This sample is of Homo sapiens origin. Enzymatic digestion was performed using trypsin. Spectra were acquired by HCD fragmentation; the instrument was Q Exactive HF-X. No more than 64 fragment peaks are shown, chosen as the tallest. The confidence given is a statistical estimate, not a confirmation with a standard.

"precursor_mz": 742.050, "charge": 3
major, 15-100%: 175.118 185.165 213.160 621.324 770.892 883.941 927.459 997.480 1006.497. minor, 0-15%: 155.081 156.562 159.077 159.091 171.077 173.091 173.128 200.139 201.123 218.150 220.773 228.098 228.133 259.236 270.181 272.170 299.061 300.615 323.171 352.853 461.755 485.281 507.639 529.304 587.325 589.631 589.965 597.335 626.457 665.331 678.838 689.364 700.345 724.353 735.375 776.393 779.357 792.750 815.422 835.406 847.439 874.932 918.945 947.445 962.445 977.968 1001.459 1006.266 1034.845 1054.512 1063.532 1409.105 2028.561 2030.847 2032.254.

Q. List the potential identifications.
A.
- VLGTSPEAIDSAENRFKFSR | 0.99

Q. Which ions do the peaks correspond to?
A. 159.077 is internal GT, 175.118 is y1, 185.165 is a2, 213.160 is b2, 270.181 is b3, 621.324 is y10++, 678.838 is y11++, 735.375 is y12++, 770.892 is b15++, 835.406 is y14++, 874.932 is y15-H2O++, 883.941 is y15++, 918.945 is y16-NH3++, 927.459 is y16++, 977.968 is y17++, 997.480 is y18-H2O++, 1006.497 is y18++, 1054.512 is y19-NH3++

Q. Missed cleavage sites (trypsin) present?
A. Yes, 2; the enzyme did not cut after R15 and K17.

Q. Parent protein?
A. Multifunctional protein CAD (CAD, P27708), residues 1034 to 1053.